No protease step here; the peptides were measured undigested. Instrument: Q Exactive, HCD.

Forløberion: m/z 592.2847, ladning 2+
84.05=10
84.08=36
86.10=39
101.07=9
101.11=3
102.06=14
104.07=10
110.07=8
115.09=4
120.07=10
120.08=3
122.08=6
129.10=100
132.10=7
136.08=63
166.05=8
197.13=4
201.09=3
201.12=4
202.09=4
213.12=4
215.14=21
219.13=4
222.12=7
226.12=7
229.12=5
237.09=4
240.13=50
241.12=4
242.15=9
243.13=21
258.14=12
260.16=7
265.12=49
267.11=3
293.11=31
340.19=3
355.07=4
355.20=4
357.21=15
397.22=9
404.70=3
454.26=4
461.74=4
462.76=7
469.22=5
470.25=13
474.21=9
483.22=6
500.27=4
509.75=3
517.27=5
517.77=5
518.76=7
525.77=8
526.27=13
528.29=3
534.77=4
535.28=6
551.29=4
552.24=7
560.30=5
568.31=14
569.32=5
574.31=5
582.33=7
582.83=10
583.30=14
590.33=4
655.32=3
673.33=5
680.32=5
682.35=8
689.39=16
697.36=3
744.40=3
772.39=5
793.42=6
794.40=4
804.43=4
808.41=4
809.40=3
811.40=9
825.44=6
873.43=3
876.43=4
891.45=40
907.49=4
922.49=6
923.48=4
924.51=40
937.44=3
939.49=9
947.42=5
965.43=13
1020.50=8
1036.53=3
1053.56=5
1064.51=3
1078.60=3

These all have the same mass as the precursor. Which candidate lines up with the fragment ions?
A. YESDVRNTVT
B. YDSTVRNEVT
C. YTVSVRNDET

A, peptide YESDVRNTVT. Matching the b and y ions to the spectrum gives 11 for A, 6 for B and 4 for C.

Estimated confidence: 0.99
Fragment matches: 136.08 = immonium Y | 265.12 = a2 | 891.45 = y8 | 293.11 = b2 | 689.39 = y6 | 102.06 = y1-H2O | 965.43 = b8 | 120.07 = y1 | 84.05 = immonium E-H2O | 474.21 = b8-H2O^2 | 1020.50 = y9 | 483.22 = b8^2 | 947.42 = b8-H2O | 590.33 = y5 | 219.13 = y2 | 201.12 = y2-H2O | 804.43 = y7 | 873.43 = y8-H2O | 1064.51 = b9 | 937.44 = a8
Probable second peptide in the scan: IEKEGVEHQL/2 at m/z 591.31, with 132.10 = y1 | 243.13 = b2 | 260.16 = y2 | 397.22 = y3 | 500.27 = b4 | 682.35 = y6 | 811.40 = y7 | 939.49 = y8